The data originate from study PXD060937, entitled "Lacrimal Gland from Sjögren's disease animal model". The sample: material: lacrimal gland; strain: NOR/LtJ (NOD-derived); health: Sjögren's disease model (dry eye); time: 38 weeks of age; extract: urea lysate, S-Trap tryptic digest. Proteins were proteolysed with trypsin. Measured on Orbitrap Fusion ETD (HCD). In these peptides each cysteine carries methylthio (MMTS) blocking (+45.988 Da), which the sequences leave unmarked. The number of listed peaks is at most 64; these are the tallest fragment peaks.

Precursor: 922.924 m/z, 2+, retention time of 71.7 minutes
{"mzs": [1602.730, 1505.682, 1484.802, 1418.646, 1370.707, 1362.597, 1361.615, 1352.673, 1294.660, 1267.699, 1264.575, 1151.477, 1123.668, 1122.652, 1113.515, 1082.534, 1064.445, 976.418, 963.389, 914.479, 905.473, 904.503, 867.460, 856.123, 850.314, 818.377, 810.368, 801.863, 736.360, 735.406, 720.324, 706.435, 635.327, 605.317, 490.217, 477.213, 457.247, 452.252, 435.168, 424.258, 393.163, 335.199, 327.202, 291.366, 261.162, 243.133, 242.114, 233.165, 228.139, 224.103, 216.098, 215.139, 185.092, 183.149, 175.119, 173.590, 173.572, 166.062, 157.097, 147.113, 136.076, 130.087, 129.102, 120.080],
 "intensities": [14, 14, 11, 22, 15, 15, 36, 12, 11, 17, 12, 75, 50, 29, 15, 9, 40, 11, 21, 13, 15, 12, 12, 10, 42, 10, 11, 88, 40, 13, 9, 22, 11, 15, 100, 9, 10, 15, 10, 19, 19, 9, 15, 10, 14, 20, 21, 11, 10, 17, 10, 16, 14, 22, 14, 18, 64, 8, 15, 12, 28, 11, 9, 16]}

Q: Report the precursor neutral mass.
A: Neutral mass: 1843.833 Da; formula: (m/z − 1.00728) × 2.

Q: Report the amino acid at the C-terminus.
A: That is lysine (K).

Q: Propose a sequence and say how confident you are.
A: LEPSGPISTINPCPPCK - firm, 99%

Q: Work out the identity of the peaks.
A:
mz,ion
147.113,y1 +K
393.163,y3 +PC
490.217,y4 +P
850.314,y7 +NPC
963.389,y8 +I
1064.445,y9 +T
1151.477,y10 +S
1264.575,y11 +I
1361.615,y12 +P
1418.646,y13 +G
1505.682,y14 +S
1602.730,y15 +P
801.863,y15++
243.133,b2 +LE
129.102,y1-H2O
130.087,y1-NH3
215.139,a2
157.097,internal PS-CO
185.092,internal PS
224.103,internal PSG-H2O
242.114,internal PSG
452.252,internal PSGPI

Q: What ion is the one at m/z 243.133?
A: The peak at m/z 243.133 belongs to b2, i.e. the first 2 residues (LE), charge 1+.